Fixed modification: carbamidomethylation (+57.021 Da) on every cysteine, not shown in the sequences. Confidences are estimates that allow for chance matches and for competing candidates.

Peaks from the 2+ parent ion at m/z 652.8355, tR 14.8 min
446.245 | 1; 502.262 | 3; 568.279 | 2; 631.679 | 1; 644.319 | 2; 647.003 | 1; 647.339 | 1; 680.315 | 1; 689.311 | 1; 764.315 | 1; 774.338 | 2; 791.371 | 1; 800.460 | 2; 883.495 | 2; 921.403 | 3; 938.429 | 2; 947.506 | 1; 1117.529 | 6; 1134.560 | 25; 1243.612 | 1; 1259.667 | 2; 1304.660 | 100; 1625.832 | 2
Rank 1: GIPVFTEDRDR
Probability: 90%
Modified residues: none; Chemical formula: C56H89N17O19; Calculated mass: 1303.6521 Da; Explained intensity: 88%; Cleavages seen: 4 of 10; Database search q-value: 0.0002; Protein match: Plexin-A4 (Plxna4, Q80UG2); Organism: Mus musculus; Neutral mass: 1303.656 Da
Peak assignments: 446.245 [y3]; 644.319 [precursor-NH3++]; 689.311 [int(PVFTED)]; 774.338 [y6-NH3]; 791.371 [y6]; 921.403 [y7-NH3]; 938.429 [y7]; 1117.529 [y9-NH3]; 1134.560 [y9]; 1304.660 [precursor]

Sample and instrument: The sample was taken from Mus musculus. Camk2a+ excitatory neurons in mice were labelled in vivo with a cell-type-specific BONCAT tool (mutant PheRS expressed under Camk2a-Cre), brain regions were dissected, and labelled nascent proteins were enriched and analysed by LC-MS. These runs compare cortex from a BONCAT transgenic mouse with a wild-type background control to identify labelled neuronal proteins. Recorded for this sample: extract: BONCAT-labelled protein enrichment (DBCO beads). Proteins were digested with trypsin. Measured on timsTOF Pro.